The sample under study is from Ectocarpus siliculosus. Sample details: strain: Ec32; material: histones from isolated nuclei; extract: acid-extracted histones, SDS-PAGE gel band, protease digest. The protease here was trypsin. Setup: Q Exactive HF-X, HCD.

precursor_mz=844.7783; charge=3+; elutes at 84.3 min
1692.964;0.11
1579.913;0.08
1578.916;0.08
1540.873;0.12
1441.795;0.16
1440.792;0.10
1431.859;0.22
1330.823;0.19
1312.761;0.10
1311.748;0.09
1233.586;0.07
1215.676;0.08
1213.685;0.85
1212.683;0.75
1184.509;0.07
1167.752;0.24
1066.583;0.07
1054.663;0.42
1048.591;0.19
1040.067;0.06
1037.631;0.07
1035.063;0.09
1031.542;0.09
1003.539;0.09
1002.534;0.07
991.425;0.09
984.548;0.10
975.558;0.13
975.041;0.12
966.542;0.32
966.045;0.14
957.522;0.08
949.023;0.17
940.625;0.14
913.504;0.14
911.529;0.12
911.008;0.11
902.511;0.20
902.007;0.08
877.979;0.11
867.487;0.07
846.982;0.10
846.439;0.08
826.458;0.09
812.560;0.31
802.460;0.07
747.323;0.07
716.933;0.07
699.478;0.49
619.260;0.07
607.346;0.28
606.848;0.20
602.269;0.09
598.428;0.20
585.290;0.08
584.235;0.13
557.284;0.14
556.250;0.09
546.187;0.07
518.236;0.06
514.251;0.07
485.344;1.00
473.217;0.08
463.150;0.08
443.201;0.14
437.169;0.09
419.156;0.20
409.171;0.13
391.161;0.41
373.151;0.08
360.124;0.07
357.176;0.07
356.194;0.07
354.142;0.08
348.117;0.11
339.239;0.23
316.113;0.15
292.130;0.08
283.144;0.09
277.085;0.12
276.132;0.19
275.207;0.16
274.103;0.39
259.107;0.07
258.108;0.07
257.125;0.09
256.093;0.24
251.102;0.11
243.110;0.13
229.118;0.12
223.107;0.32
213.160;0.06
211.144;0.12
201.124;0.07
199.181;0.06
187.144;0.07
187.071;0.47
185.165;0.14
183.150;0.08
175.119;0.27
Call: ADSYFQQNFTYLNQITLPLKK
Reliability: 0.99
Lower-ranked matches: none
Formula: C118H178N28O34 | Share of listed intensity explained: 51% | Cleavages seen: 17 of 20 | Neutral mass: 2531.313 Da
Explained peaks: 485.344 y4, 699.478 y6, 187.071 b2, 1054.663 y9, 274.103 b3, 223.107 internal SY-CO, 966.542 y16-NH3++, 812.560 y7, 256.093 b3-H2O, 1167.752 y10, 339.239 internal PLK, 1431.859 y12, 598.428 y5, 902.511 y15-NH3++, 419.156 b4-H2O, 1048.591 y17++, 276.132 internal FQ, 1330.823 y11, 275.207 y2, 966.045 y16-H2O++, 940.625 y8, 584.235 b5, 409.171 a4, 243.110 internal QN, 211.144 internal LP, 975.041 y16++, 251.102 internal SY, 911.008 y15++, 1692.964 y14, 846.982 y14++, 437.169 b4, 257.125 internal QQ, 183.150 internal LP-CO, 1579.913 y13 isotope, 902.007 y15-H2O++, 1578.916 y13, 1184.509 b10-H2O, 1037.631 y9-NH3, 356.194 internal LNQ, 1040.067 y17-NH3++, 518.236 internal FQQN
Probably mixed in: ADEM[Oxidation]TAAADVVEVPLAELKDVAEK, charge 3, m/z 844.09; its peaks: 316.113 b3, 463.150 b4, 1212.683 y11, 1311.748 y12, 1440.792 y13